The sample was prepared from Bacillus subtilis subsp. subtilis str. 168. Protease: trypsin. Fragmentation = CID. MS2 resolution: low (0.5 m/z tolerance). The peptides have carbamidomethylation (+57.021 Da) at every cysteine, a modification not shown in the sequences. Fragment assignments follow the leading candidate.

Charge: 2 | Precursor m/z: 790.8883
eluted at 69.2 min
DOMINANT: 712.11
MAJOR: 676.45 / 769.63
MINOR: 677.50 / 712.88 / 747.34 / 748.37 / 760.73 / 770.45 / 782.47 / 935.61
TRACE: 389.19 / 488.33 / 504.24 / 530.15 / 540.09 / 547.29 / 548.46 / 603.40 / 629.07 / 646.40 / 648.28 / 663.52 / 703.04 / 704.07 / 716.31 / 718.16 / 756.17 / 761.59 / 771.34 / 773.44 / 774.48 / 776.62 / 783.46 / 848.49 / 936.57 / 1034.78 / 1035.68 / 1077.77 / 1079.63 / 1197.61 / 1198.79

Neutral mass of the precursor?
Evaluating 2 × (m/z − 1.00728) gives 1579.762 Da.

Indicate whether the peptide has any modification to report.
Yes. Mods: carbamylation on the N-terminus.

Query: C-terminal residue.
Lysine, K.

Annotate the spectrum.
{"y(5)+": 676.45, "y(7)+": 848.49, "y(8)+": 935.61, "y(9)+": 1034.78, "y(12)++": 712.11, "b(4)+": 547.29, "b(5)+": 646.40, "y(12)-H2O++": 703.04, "b(4)+ isotope": 548.46, "y(5)+ isotope": 677.50, "y(8)+ isotope": 936.57, "y(9)+ isotope": 1035.68}

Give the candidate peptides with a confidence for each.
(carb)-DPQYVSGDPYRLK (confidence 0.85)

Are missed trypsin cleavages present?
After R11; 1 in total.

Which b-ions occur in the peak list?
b4 and b5.

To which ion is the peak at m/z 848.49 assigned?
The peak at m/z 848.49 comes from y(7)+, that is, the last 7 residues (GDPYRLK), charge 1+.

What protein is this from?
Alkaline phosphatase synthesis sensor protein PhoR (phoR, P23545), residues 457 to 469.